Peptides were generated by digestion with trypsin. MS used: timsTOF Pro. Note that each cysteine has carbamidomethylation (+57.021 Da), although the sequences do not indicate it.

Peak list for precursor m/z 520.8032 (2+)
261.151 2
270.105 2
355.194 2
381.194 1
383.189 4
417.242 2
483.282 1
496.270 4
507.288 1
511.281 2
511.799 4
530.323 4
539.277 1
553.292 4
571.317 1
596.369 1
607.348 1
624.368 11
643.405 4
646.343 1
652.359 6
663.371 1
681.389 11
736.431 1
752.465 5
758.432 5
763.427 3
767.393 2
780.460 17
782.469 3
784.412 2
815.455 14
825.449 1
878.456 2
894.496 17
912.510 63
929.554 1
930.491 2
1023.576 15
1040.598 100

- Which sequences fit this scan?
  KPGDLIGVNK
Certainty: high, 99%

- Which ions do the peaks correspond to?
  y2 +NK 261.15; y4 +GV 417.24; y5 +I 530.32; y6 +L 643.41; y7 +D 758.43; y8 +G 815.46; y9 +P 912.51; b5 511.28; b6 +I 624.37; b7 +G 681.39; b8 +V 780.46; b9 +N 894.50; b6-NH3 607.35; b7-H2O 663.37; b8-NH3 763.43; a6 596.37; a8 752.47; parent-H2O 2+ 511.80; parent 1040.60; PGD internal 270.11; PGDL internal 383.19; PGDLI internal 496.27; PGDLIG internal 553.29

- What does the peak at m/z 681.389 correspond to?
  Peak at m/z 681.389, assigned b7: the first 7 residues (KPGDLIG), charge 1+.

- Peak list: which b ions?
  b5, b6, b7, b8 and b9.

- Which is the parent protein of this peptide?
  26S proteasome regulatory subunit 6A (PDIGIT_LOCUS13482, A0A9W4UT85), residues 159 to 168.